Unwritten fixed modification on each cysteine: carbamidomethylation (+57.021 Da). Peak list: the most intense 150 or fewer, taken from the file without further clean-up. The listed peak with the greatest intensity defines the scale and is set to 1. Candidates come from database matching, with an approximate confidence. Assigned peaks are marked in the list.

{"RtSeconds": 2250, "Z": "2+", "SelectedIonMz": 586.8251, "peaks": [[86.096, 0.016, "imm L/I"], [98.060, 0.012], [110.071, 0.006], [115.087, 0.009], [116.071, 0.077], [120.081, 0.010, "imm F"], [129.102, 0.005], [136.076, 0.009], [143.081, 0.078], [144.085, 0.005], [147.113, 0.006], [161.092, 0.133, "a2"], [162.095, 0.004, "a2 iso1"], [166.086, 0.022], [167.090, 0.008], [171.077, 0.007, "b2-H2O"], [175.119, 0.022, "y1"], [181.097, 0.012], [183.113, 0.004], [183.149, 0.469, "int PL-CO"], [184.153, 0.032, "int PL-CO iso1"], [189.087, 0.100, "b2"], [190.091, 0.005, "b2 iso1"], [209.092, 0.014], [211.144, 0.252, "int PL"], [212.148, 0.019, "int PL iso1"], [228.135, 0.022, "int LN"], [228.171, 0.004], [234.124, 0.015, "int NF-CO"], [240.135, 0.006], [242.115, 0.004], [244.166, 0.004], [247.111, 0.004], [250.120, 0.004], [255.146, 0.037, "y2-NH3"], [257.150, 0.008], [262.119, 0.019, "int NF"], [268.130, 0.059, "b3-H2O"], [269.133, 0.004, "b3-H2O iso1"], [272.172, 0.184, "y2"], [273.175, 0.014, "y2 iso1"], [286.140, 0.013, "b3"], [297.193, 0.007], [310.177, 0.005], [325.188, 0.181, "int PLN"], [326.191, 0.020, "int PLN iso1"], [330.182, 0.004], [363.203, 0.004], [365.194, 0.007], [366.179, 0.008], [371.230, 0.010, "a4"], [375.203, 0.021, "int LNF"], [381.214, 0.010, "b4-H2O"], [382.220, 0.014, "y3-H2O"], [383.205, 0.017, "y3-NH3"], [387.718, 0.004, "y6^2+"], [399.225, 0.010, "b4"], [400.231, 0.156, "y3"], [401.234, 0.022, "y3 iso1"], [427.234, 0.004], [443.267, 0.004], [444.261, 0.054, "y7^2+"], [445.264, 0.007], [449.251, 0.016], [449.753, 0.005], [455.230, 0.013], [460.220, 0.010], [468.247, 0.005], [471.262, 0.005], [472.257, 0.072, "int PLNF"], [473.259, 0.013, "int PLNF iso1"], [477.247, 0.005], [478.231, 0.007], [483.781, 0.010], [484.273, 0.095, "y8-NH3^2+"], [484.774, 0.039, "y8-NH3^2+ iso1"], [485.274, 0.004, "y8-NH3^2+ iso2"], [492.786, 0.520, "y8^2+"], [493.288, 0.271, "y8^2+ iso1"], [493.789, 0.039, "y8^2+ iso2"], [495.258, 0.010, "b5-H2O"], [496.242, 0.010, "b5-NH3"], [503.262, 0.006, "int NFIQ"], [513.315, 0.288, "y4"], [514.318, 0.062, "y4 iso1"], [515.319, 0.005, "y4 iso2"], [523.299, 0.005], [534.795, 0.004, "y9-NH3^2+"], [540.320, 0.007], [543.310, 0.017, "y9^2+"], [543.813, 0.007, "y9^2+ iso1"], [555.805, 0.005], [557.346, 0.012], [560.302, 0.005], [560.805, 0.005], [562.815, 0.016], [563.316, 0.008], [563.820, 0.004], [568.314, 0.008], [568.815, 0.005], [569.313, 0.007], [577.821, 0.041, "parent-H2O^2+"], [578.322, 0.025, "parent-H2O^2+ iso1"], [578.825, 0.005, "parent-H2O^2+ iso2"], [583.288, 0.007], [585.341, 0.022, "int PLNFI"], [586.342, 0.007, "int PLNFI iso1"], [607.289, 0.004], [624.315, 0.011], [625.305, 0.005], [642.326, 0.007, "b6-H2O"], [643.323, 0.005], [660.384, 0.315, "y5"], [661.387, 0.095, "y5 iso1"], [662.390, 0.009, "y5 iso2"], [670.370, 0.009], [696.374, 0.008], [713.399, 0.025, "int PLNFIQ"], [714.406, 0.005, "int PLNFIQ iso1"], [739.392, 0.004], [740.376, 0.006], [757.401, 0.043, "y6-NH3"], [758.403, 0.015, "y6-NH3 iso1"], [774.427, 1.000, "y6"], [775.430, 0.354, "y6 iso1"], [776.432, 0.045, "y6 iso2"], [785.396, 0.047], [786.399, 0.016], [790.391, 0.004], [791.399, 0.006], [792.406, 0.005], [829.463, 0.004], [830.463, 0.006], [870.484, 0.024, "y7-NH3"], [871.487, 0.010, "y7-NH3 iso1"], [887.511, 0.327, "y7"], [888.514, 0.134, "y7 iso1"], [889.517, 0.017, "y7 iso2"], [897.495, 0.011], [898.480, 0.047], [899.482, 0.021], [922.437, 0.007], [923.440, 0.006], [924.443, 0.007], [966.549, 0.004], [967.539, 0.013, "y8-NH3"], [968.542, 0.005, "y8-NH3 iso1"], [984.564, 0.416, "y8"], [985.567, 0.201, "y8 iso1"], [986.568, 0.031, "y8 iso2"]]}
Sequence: STPLNFIQPR
Probability correct: 0.99
Not ruled out: nothing close
Elemental formula: C53H85N15O15
Matched intensity: 90%
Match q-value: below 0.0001
Neutral mass: 1171.636 Da

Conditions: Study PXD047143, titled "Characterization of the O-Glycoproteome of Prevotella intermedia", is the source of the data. The sample was sourced from Prevotella intermedia ATCC 25611 = DSM 20706. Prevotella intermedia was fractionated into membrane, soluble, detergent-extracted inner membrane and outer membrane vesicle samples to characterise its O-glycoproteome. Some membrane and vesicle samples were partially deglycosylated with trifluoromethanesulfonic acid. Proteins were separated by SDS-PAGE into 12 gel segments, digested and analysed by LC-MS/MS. Experimental condition: strain: ATCC 25611. The proteins underwent trypsin digestion. Mass spectrometer used: Orbitrap Fusion Lumos.